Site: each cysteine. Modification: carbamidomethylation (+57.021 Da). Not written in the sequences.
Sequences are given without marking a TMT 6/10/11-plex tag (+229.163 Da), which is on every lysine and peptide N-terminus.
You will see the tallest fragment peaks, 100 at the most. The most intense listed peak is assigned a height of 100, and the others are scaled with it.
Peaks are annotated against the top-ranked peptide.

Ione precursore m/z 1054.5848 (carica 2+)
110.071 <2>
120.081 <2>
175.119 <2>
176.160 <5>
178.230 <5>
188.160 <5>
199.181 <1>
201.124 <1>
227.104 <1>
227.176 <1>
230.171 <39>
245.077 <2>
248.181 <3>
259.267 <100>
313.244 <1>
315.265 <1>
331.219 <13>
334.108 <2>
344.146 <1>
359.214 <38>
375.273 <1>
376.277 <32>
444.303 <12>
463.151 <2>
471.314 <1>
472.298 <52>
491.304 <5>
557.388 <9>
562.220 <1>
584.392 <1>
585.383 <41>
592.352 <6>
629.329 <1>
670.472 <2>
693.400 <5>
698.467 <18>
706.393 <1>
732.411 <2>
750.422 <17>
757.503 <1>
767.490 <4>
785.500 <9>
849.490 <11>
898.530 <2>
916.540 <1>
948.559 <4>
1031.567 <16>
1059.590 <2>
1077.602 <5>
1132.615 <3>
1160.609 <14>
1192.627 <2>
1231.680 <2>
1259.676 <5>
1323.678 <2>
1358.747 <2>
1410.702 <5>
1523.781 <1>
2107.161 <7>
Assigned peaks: 376.277 -> y1 +K, 491.304 -> y2 +D, 592.352 -> y3 +T, 693.400 -> y4 +T, 750.422 -> y5 +G, 849.490 -> y6 +V, 948.559 -> y7 +V, 1077.602 -> y8 +E, 1192.627 -> y9 +D, 1323.678 -> y10 +M, 1410.702 -> y11 +S, 1523.781 -> y12 +I, 359.214 -> b1 +E, 472.298 -> b2 +L, 585.383 -> b3 +I, 698.467 -> b4 +I, 785.500 -> b5 +S, 916.540 -> b6 +M, 1031.567 -> b7 +D, 1160.609 -> b8 +E, 1259.676 -> b9 +V, 1358.747 -> b10 +V, 732.411 -> y5-H2O, 1059.590 -> y8-H2O, 767.490 -> b5-H2O, 898.530 -> b6-H2O, 331.219 -> a1, 444.303 -> a2, 557.388 -> a3, 670.472 -> a4, 757.503 -> a5, 1132.615 -> a8, 1231.680 -> a9, 199.181 -> internal LI-CO, 201.124 -> internal IS, 227.176 -> internal LI, 245.077 -> internal DE, 334.108 -> internal SMD, 344.146 -> internal DEV, 463.151 -> internal SMDE, 230.171 -> whole tag
Best hit: ELIISMDEVVGTTDK
Probability: 99%
Mods: only the fixed ones | Molecular formula: C86[13C]8H160N18[15N]2O31S | Monoisotopic mass: 2107.1488 Da | Precursor mass error: +3.0 ppm | Cleavages seen: 14 of 14 | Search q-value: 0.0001 | From protein: Pyruvate kinase (pyk, P80885) | Location: 89-103 | Species: Bacillus subtilis | Measured neutral mass: 2107.155 Da

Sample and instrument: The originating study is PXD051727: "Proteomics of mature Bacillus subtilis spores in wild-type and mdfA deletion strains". Sample: Bacillus subtilis PY79. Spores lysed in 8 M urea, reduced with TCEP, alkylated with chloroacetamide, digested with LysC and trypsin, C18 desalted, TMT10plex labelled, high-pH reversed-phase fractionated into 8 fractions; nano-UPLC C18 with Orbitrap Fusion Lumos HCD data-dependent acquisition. Protease used: trypsin.